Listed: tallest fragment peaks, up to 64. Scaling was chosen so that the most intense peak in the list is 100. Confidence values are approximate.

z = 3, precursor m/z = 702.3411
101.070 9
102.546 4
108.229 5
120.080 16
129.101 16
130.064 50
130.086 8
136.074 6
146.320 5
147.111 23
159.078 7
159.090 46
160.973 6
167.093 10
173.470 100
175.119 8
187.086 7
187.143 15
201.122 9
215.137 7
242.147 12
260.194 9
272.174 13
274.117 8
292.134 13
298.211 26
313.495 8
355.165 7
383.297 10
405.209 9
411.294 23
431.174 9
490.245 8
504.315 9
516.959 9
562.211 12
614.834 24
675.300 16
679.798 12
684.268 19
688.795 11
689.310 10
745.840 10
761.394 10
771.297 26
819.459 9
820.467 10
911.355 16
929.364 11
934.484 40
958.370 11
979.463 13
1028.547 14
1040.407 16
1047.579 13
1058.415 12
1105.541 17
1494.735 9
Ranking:
1. H(cam)PNYDSWTIDSDIMLIK: 55%
2. (cam)-HPNYDSWTIDSDIMLIK: 10%
The site of the modification is ambiguous.
Matched peaks for the leading candidate:
ion	m/z
y1-H2O	129.101
y1-NH3	130.086
imm(Y)	136.074
y1	147.111
imm(W)	159.090
a1	167.093
y3²⁺	187.143
y2	260.194
b2	292.134
internal IDSD	431.174
y4	504.315
b5	684.268
b6	771.297
y7	819.459
y8	934.484
b8-H2O	1040.407
y9	1047.579
b8	1058.415

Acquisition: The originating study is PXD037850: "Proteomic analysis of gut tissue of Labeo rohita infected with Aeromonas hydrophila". Species of origin: Labeo rohita. The protease used was trypsin. The measurements used Orbitrap Fusion as the mass spectrometer and HCD for fragmentation.